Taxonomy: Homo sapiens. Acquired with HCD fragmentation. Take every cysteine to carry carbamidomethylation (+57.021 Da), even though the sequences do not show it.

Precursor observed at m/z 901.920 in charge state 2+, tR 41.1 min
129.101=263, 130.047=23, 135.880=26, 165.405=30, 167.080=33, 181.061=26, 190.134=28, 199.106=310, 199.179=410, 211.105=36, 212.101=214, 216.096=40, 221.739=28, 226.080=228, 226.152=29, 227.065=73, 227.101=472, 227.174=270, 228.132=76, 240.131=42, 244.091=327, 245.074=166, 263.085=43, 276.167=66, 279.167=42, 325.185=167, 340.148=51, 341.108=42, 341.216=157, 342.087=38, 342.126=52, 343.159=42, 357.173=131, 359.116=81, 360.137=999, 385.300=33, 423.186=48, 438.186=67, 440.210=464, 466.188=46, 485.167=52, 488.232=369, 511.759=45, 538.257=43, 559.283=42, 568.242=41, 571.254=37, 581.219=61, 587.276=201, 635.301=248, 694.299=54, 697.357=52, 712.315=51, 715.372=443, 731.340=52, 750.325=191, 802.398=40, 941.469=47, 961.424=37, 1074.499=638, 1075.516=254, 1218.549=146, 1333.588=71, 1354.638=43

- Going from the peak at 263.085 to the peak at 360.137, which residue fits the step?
  A gap of 97.052 fits proline (P), residue mass 97.053.

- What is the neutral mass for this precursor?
  1801.825 Da, which is the difference m/z − 1.00728 multiplied by 2.

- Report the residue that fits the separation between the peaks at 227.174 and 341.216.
  The step is 114.042; asparagine (N) has residue mass 114.043 and matches it.

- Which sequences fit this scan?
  {"ILNEDGSPNLDFKPED": "near certain, 99%"}

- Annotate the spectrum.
  199.106  internal PE-CO
199.179  a2
212.101  internal PN
216.096  internal NE-CO
226.080  internal NE-H2O
226.152  internal KP
227.101  internal PE
227.174  b2
228.132  internal LN
244.091  internal NE
245.074  y2-H2O
263.085  y2
276.167  internal FK
325.185  internal PNL
341.108  internal NED-H2O
341.216  b3
342.126  y3-H2O
343.159  internal NLD
357.173  internal LNE
359.116  internal NED
360.137  y3
440.210  internal PNLD
488.232  y4
587.276  internal PNLDF
635.301  y5
712.315  b7-NH3
715.372  internal PNLDFK
750.325  y6
1074.499  y9
1218.549  y11
1333.588  y12

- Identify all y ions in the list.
  y2, y3, y4, y5, y6, y9, y11 and y12.